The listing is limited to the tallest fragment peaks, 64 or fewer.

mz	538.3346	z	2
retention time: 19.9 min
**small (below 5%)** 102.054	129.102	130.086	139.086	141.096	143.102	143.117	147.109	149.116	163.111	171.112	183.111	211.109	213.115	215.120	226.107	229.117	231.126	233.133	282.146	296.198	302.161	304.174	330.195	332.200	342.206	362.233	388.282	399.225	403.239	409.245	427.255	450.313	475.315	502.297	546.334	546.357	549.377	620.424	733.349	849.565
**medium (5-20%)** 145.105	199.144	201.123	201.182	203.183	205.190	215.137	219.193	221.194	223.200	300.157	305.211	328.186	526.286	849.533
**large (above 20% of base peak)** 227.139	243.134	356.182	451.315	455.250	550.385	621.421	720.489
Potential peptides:
* [Acetyl]-ALEVAVK[iTRAQ8plex] - 95%
PTMs: acetylation on the N-terminus and an iTRAQ 8-plex tag on K7
Formula: C42[13C]7H86N11[15N]O14
Monoisotopic mass: 1074.6592 Da
Matched intensity: 82%
Bond coverage: 5 of 6
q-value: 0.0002
Precursor neutral mass: 1074.655 Da
What each peak is:
- immonium E, 102.05
- internal-VA-28, 143.12
- internal-VA, 171.11
- a2, 199.14
- internal-EV-28, 201.12
- internal-EV-18, 211.11
- internal-LE-28, 215.14
- b2, 227.14
- internal-EV, 229.12
- internal-LE, 243.13
- internal-EVA-18, 282.15
- internal-EVA, 300.16
- whole tag, 305.21
- a3, 328.19
- b3, 356.18
- internal-EVAV, 399.23
- a4, 427.26
- y1, 451.32
- b4, 455.25
- b5, 526.29
- y2, 550.39
- y3, 621.42
- y4, 720.49
- y5, 849.53

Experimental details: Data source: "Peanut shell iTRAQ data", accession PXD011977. Derived from Arachis hypogaea. Experimental condition: run type: fraction series; material: shell; extract: high-pH reversed-phase peptide fraction; itraq channels: mixed treatment conditions. Digestion: trypsin. Instrument | TripleTOF 5600.